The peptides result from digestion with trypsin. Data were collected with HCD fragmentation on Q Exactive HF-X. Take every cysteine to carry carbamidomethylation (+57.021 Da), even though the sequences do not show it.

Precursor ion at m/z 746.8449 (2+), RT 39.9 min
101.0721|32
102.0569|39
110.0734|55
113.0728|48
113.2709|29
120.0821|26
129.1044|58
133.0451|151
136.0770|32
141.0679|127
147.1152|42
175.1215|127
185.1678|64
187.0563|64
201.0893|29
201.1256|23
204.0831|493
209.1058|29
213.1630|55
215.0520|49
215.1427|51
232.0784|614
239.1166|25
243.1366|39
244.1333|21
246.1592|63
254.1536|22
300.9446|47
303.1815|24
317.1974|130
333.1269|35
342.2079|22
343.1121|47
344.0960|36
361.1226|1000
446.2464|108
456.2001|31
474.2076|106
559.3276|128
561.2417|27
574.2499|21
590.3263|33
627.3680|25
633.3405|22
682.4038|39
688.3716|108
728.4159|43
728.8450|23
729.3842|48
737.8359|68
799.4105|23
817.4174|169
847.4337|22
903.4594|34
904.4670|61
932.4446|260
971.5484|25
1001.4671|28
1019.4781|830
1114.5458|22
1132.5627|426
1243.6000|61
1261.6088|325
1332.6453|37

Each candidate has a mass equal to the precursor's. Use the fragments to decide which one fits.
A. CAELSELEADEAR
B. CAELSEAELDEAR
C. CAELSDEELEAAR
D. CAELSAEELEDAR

C, peptide CAELSDEELEAAR.

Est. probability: 99%
What each peak is: 102.0569: imm. E; 133.0451: a1+; 175.1215: y1+; 201.0893: internal AE; 201.1256: internal LS; 204.0831: a2+; 215.1427: internal EL-CO; 232.0784: b2+; 243.1366: internal EL; 246.1592: y2+; 317.1974: y3+; 333.1269: a3+; 343.1121: b3-H2O+; 361.1226: b3+; 446.2464: y4+; 456.2001: b4-H2O+; 474.2076: b4+; 559.3276: y5+; 561.2417: b5+; 688.3716: y6+; 737.8359: prec-H2O++; 799.4105: y7-H2O+; 817.4174: y7+; 932.4446: y8+; 1001.4671: y9-H2O+; 1019.4781: y9+; 1114.5458: y10-H2O+; 1132.5627: y10+; 1243.6000: y11-H2O+; 1261.6088: y11+; 1332.6453: y12+